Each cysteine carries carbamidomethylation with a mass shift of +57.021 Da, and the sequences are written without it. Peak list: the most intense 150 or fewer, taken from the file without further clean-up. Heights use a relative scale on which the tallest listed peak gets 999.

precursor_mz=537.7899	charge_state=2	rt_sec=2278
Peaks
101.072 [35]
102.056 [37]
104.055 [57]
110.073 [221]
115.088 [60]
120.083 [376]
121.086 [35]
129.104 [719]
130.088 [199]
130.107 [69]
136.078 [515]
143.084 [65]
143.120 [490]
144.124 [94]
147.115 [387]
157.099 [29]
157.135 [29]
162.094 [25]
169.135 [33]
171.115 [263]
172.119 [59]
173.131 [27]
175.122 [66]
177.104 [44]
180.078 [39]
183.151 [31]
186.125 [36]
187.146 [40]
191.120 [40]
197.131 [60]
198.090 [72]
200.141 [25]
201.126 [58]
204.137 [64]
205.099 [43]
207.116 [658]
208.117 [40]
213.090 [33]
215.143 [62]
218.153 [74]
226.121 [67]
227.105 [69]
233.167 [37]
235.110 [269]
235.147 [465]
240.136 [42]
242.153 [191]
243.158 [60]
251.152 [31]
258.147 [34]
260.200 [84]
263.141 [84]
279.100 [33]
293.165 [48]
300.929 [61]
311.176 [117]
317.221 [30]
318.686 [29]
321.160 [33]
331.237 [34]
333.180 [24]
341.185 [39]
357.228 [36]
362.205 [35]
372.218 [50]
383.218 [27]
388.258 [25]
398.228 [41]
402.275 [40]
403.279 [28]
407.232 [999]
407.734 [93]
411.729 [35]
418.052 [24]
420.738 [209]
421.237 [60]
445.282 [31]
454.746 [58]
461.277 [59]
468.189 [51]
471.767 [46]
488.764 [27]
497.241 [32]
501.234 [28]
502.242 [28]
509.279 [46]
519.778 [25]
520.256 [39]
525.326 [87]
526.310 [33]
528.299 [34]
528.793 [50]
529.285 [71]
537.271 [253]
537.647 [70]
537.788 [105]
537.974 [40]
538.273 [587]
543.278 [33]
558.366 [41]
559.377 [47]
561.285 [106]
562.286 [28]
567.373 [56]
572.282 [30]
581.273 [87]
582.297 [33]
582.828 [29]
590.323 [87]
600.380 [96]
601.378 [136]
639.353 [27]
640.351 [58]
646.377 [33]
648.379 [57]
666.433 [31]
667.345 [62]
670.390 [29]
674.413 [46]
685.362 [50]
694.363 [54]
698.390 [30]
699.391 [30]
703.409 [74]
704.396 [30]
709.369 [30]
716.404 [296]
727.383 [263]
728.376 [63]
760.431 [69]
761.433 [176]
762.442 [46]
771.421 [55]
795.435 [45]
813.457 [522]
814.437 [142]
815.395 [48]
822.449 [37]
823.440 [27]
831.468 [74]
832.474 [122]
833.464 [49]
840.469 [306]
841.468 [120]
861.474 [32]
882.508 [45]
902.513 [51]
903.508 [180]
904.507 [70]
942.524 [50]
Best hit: SFLSDHQIK (0.98)
Calculated monoisotopic mass: 1073.5506 Da
Species: Carnobacterium maltaromaticum
Neutral mass: 1073.565 Da
Order not fixed by the main ion series: S1-F2
Peaks accounted for:
101.07	Q immonium
110.07	H immonium
120.08	F immonium
121.09	F immonium M+1
129.10	y1-H2O+
130.09	y1-NH3+
130.11	y1-H2O+ M+1
147.12	y1+
207.12	a2+
208.12	a2+ M+1
235.11	b2+
260.20	y2+
388.26	y3+
411.73	y7-H2O++
420.74	y7++
421.24	y7++ M+1
468.19	int(SDHQ)
525.33	y4+
537.79	precursor++
640.35	y5+
709.37	y6-H2O+
727.38	y6+
823.44	y7-NH3+
840.47	y7+
841.47	y7+ M+1
Looks chimeric with: GIAASDGVAIAK, 2+, precursor 536.81. Ions: b2+ 171.12, y2+ 218.15, b3+ 242.15, y3+ 331.24, y4+ 402.28, y6+ 558.37, y8+ 760.43, y9+ 831.47, y10+ 902.51

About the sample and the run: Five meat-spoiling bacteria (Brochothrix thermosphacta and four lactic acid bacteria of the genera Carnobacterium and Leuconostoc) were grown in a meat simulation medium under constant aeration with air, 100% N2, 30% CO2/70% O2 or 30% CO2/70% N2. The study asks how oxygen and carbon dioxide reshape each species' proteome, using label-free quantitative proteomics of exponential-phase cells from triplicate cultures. Digest: trypsin. The fragmentation method was HCD, and the measurements were made on Q Exactive HF-X.